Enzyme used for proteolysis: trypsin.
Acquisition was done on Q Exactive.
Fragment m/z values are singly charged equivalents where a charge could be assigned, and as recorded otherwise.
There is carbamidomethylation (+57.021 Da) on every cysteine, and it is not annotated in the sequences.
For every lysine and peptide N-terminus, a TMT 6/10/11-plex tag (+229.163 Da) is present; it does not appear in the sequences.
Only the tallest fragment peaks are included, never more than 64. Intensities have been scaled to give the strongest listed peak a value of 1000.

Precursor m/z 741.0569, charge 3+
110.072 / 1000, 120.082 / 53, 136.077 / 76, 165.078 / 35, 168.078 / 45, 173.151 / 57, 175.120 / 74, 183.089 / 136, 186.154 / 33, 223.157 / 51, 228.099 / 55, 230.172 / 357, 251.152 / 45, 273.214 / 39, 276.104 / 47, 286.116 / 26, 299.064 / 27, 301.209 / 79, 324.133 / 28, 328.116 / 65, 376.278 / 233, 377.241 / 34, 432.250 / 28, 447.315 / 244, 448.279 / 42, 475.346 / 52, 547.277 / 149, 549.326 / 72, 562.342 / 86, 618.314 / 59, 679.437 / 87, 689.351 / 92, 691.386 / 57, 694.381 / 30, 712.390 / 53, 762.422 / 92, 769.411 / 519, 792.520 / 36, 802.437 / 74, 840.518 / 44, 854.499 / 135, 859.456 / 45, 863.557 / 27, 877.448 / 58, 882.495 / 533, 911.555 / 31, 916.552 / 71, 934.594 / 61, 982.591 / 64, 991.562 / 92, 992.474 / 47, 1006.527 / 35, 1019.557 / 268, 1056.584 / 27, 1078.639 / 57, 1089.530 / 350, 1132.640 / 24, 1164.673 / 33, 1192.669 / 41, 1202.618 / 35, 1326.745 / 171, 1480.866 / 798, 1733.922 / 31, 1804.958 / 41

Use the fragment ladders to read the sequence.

The precursor has m/z 741.0569 and charge 3+, which gives a neutral mass of 2220.149 Da.

y ladder from the C-terminus, baseline water + proton = 19.018:
y1 376.278: +357.260 = K(+229.16)
y2 447.315: +71.037 = A
y3 562.342: +115.027 = D
y4 691.386: +129.044 = E
y5 762.422: +71.036 = A
y6 877.448: +115.026 = D
y7 992.474: +115.026 = D
y8 1089.530: +97.056 = P
y9 1202.618: +113.088 = L/I
Final y -> MH+: 1018.54 = residues left unassigned

b ions read from the N-terminal end; the starting point is a proton (1.007):
b1 377.241: +376.234 = F with the terminal +229.16
b2 448.279: +71.038 = A
b3 549.326: +101.047 = T
b4 712.390: +163.064 = Y
b5 769.411: +57.021 = G
b6 882.495: +113.084 = L/I
b7 1019.557: +137.062 = H
b8 1132.640: +113.083 = L/I

Calculated mass 2220.147 Da; matched peptide FATYGIHLPDDAEDAK. The ladders do not distinguish L from I.

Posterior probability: 0.99
Identified fragments: imm(H) = 110.07, b6 = 882.50, b5 = 769.41, intact tag = 230.17, y8 = 1089.53, b7 = 1019.56, y2 = 447.32, y1 = 376.28, a6 = 854.50, a7 = 991.56, y5 = 762.42, y3 = 562.34, imm(Y) = 136.08, b3 = 549.33, int. PDD = 328.12, y6 = 877.45, y4 = 691.39, b4 = 712.39, imm(F) = 120.08, int. IH-CO = 223.16, y7 = 992.47, int. IH = 251.15, b2 = 448.28, y9 = 1202.62, b1 = 377.24, b4-H2O = 694.38, b8 = 1132.64